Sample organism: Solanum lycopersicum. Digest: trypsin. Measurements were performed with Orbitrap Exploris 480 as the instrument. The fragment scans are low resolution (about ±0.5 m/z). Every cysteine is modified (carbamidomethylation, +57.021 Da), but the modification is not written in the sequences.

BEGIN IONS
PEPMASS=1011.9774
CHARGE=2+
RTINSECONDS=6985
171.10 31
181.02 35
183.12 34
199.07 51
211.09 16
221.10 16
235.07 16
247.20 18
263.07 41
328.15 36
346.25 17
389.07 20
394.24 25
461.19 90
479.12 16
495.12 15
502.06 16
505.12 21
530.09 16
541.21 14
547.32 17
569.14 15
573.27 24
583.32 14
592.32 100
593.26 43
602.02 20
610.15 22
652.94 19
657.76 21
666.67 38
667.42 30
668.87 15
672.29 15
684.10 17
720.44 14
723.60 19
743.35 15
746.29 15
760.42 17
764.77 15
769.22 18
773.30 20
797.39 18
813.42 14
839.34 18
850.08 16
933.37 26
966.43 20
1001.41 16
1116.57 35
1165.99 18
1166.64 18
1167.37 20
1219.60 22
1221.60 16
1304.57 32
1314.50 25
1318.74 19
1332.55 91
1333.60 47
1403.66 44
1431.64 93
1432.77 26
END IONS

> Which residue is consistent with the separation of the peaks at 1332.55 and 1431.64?
Between the peaks lies a gap of 99.09, matching valine (V), for which the residue mass is 99.07.

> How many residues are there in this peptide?
A total of 18 residues.

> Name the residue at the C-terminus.
Leucine or isoleucine (L/I).

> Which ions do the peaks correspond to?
{"y2": 247.20, "y3": 394.24, "y4": 495.12, "y5": 592.32, "b2": 211.09, "b5": 573.27, "b7": 797.39, "b9": 1001.41, "b10": 1116.57, "b12": 1332.55, "b13": 1431.64, "b12-18": 1314.50, "a2": 183.12, "a3": 346.25, "y5 iso1": 593.26, "b12 iso1": 1333.60, "b13 iso1": 1432.77}

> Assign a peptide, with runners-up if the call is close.
1. LPYQASHGFDSEVPTFDL, secure, 99%

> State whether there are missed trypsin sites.
Count: 0.

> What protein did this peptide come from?
Acyltransferase (A0A3Q7FEH1), residues 306 to 323.

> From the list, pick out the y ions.
y2, y3, y4 and y5.

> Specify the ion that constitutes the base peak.
The peak at m/z 592.32 belongs to y5, i.e. the last 5 residues (PTFDL), charge 1+.